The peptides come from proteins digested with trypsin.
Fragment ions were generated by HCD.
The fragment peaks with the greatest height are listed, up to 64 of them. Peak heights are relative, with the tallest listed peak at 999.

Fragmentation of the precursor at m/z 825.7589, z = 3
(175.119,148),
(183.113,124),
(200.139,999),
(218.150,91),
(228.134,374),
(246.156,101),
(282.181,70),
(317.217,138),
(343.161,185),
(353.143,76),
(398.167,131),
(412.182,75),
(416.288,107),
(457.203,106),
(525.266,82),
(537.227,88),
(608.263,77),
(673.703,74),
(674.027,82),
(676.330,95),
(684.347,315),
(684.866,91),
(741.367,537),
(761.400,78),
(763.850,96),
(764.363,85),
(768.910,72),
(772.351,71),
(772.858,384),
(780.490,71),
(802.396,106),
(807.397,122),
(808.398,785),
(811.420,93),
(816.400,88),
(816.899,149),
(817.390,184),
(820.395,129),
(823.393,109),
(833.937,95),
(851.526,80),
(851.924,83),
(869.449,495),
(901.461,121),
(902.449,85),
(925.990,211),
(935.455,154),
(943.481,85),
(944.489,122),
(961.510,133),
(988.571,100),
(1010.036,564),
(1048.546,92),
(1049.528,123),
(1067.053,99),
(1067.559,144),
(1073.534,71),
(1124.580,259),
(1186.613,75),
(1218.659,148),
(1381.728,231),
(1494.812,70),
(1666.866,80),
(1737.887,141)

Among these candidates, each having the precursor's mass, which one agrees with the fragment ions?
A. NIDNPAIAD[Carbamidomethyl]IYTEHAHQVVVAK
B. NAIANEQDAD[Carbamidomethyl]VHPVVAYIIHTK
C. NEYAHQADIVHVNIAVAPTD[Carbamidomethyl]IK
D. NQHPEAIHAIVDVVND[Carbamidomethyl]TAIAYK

Candidate A. Looking at matched b and y ions, we get 19 for A, 1 for B, 0 for C and 1 for D.

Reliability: 90%
What each peak is:
- 200.139: a2+
- 218.150: y2+
- 228.134: b2+
- 282.181: int PAI
- 317.217: y3+
- 343.161: b3+
- 398.167: int DNPA
- 416.288: y4+
- 457.203: b4+
- 525.266: int PAIAD[Carbamidomethyl]
- 537.227: b5-NH3+
- 608.263: b6-NH3+
- 833.937: y14++
- 869.449: y15++
- 925.990: y16++
- 961.510: y17++
- 988.571: y9+
- 1010.036: y18++
- 1067.053: y19++
- 1067.559: y19++ isotope
- 1124.580: y20++
- 1218.659: y11+
- 1381.728: y12+
- 1494.812: y13+
- 1666.866: y14+
- 1737.887: y15+